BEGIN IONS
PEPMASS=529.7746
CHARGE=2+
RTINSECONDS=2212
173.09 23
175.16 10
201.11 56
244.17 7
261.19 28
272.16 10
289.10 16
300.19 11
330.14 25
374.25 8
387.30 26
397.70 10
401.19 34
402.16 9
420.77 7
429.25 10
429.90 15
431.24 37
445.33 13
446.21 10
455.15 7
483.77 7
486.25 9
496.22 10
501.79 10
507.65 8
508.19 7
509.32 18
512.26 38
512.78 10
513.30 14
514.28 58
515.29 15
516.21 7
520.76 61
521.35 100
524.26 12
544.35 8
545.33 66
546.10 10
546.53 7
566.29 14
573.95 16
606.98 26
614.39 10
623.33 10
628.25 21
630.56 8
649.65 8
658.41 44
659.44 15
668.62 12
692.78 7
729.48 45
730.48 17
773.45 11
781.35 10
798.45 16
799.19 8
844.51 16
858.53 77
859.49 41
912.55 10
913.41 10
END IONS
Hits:
  AEEALNGLNK	confident
Elemental formula: C44H75N13O17 | Theoretical neutral mass: 1057.5404 Da | Precursor error: -5.4 ppm | Bond coverage: 8 of 9 | Protein: Uncharacterized protein (AB1Y20_001598, A0AB34K876) | Protein's organism: Prymnesium parvum | Observed mass: 1057.535 Da | Order taken from the database: A1-E2
Peak identities: 261.19: y2; 374.25: y3; 431.24: y4; 545.33: y5; 658.41: y6; 729.48: y7; 858.53: y8; 429.90: y8^2; 201.11: b2; 330.14: b3; 401.19: b4; 514.28: b5; 628.25: b6; 798.45: b8; 912.55: b9; 244.17: y2-NH3; 420.77: y8-H2O^2; 496.22: b5-H2O; 781.35: b8-NH3; 173.09: a2; 520.76: precursor-H2O^2; 402.16: b4 isotope; 515.29: b5 isotope; 659.44: y6 isotope; 730.48: y7 isotope; 859.49: y8 isotope

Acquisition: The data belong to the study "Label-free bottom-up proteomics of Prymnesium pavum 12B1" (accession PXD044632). The sample comes from Prymnesium parvum. The sample: strain: 12B1; material: lyophilized cell pellet; extract: tryptic peptides (urea/SDS lysate). The protease here was trypsin. Setup: Orbitrap Fusion, CID. Expect fragment mass errors of up to 0.5 m/z.